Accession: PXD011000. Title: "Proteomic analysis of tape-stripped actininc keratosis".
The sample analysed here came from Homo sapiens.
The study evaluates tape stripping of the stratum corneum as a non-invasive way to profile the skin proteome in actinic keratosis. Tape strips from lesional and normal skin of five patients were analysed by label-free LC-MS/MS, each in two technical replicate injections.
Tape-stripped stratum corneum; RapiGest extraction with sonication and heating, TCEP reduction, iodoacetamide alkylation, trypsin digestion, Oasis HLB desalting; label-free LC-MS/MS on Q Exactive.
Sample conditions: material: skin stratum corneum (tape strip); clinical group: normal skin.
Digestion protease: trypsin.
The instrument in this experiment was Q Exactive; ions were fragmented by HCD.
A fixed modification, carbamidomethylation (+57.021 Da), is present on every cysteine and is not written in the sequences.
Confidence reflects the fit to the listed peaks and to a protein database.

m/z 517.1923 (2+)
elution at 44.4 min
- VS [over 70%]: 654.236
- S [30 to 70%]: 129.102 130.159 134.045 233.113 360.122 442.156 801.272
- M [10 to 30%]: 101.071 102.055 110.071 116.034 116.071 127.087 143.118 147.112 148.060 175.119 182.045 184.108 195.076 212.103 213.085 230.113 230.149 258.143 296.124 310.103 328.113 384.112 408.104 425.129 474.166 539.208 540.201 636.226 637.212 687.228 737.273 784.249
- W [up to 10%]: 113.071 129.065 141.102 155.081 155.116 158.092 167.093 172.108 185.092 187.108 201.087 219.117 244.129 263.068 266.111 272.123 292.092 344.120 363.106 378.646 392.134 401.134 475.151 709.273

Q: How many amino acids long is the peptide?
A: Peptide length = 9 residues.

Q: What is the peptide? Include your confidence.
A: NPDDPDM(ox)VD (99%)

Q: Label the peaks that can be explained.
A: 134.045 y1, 233.113 y2, 212.103 b2, 442.156 b4, 539.208 b5, 654.236 b6, 801.272 b7, 116.034 y1-18, 195.076 b2-17, 310.103 b3-17, 425.129 b4-17, 636.226 b6-18, 637.212 b6-17, 737.273 b7-64, 784.249 b7-17, 184.108 a2, 185.092 internal PD-28, 213.085 internal PD, 263.068 internal DM(ox), 328.113 internal PDD, 360.122 internal PDM(ox), 475.151 internal DPDM(ox), 687.228 internal PDDPDM(ox)

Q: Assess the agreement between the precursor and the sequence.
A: The deviation from the calculated m/z of 517.1926 is -0.5 ppm.

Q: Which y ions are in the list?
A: y1 and y2.

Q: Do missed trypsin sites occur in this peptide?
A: Missed cleavages: none.

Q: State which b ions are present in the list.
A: b2, b4, b5, b6 and b7.